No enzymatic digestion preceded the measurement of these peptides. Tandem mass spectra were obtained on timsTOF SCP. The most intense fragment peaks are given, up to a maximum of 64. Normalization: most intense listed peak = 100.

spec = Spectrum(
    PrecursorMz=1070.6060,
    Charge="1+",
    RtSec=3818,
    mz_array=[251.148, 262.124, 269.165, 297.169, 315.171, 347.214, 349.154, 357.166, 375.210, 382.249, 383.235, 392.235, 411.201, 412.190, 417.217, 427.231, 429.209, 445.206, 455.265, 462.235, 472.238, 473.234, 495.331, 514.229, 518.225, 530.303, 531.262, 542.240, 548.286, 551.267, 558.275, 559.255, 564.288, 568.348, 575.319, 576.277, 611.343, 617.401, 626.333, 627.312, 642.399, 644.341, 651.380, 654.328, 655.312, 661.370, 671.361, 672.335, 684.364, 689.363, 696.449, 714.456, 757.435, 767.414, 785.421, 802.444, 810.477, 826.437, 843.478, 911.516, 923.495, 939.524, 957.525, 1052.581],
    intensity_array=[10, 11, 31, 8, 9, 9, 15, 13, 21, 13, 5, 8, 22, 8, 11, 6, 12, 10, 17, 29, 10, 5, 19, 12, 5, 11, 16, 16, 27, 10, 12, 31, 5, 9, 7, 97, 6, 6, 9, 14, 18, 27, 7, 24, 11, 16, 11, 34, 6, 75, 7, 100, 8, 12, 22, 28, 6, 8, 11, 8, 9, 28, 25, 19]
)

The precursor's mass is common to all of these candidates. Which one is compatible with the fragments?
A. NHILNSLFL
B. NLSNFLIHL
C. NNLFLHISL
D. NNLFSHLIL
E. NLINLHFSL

(B)
How many b and y ions match? 1 for A, 11 for B, 1 for C, 4 for D and 4 for E.

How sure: 0.99
Fragment matches: b5 at 576.277, b6 at 689.363, b6-NH3 at 672.335, b5-NH3 at 559.255, y2 at 269.165, int LSNF at 462.235, b7 at 802.444, b8 at 939.524, a5 at 548.286, b7-NH3 at 785.421, b4-H2O at 411.201, int NFL at 375.210, y4 at 495.331, precursor-H2O at 1052.581, y5 at 642.399, a6 at 661.370, int SNF at 349.154, y3 at 382.249, b4 at 429.209, b5-H2O at 558.275, int NF at 262.124, b6-H2O at 671.361, y7 at 843.478, y2-H2O at 251.148, b3 at 315.171, a8 at 911.516, y7-NH3 at 826.437, b4-NH3 at 412.190